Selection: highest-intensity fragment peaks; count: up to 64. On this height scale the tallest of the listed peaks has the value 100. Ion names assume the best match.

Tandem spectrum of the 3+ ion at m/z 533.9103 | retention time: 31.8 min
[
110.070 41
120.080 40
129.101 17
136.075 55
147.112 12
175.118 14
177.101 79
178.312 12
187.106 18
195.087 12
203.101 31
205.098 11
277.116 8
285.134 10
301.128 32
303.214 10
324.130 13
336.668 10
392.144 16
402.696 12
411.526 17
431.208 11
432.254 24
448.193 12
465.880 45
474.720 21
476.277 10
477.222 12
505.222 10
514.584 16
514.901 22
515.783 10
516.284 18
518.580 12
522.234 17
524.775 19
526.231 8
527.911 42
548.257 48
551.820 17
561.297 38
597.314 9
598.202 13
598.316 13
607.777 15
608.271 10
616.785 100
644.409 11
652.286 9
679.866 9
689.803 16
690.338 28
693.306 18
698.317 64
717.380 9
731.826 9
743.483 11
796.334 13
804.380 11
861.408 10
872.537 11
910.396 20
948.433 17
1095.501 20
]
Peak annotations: imm. H = 110.070; imm. F = 120.080; y1-H2O = 129.101; imm. Y = 136.075; y1 = 147.112; a2 = 177.101; b2 = 205.098; int(HF) = 285.134; int(YH) = 301.128; y2 = 303.214; y5-H2O 2+ = 336.668; y6 2+ = 402.696; y10 3+ = 411.526; y7 2+ = 431.208; y3 = 432.254; y11 3+ = 465.880; y8 2+ = 474.720; a4 = 477.222; b4 = 505.222; y12 3+ = 514.901; p-H2O 3+ = 527.911; y9 2+ = 548.257; y4 = 561.297; y10-H2O 2+ = 607.777; y10-NH3 2+ = 608.271; y10 2+ = 616.785; b5 = 652.286; y11-NH3 2+ = 689.803; y5 = 690.338; y11 2+ = 698.317; b7 = 796.334; y6 = 804.380; y7 = 861.408; b8 = 910.396; y8 = 948.433; y9 = 1095.501
Best match: GFYHFSGNEEERK 99%
Elemental formula: C71H98N20O23; Calculated mass: 1598.7114 Da; Share of listed intensity explained: 72%; Species: Rhodotorula toruloides; Observed mass: 1598.709 Da

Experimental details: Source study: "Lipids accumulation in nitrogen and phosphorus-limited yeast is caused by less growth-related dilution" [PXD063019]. Species listed for the study: Yarrowia lipolytica and Rhodotorula toruloides. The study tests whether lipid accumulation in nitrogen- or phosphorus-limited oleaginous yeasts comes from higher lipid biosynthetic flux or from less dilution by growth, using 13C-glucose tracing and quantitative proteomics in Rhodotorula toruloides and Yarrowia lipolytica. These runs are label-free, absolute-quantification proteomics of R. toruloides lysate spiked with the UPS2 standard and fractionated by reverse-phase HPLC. Conditions of this sample: strain: IFO0880; material: cells; method: label-free data-dependent acquisition, Orbitrap Fusion Lumos. The proteins had been digested by trypsin. Fragment ions were generated by HCD.